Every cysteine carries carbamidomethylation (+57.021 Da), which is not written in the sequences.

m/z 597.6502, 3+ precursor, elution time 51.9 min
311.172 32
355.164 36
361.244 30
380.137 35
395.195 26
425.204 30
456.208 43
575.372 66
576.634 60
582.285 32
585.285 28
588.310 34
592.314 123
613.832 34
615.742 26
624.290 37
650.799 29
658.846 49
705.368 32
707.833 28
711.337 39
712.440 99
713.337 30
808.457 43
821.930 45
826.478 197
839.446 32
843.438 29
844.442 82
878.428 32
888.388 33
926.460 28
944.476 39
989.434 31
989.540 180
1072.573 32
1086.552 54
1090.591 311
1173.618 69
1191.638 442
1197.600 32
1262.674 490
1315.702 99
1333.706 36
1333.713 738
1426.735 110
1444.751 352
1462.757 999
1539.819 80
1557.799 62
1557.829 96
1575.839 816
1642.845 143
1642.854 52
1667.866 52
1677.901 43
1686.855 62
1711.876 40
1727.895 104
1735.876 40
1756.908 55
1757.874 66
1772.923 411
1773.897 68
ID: NTLEAATTYNHTLITK 99%
Formula: C78H127N21O27
Theoretical neutral mass: 1789.9210 Da
Intensity explained: 67%
Bonds covered: 11 of 15
Protein: Minor capsid protein (A0A6M4B9U3)
Stretches of unproven order: N1-T2, T12-L13, I14-K16
Fragment ions: 361.244 y3, 575.372 y5, 712.440 y6, 826.478 y7, 989.540 y8, 1090.591 y9, 1191.638 y10, 1262.674 y11, 1333.713 y12, 1462.757 y13, 1575.839 y14, 1072.573 y9-H2O, 1173.618 y10-H2O, 1315.702 y12-H2O, 658.846 y12-NH3²⁺, 1444.751 y13-H2O, 1557.829 y14-H2O, 311.172 b3-H2O, 582.285 b6-H2O, 650.799 b12-NH3²⁺

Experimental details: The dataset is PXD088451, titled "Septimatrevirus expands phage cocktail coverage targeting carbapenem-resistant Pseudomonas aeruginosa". The protease here was trypsin. What were the spectra measured on? timsTOF HT.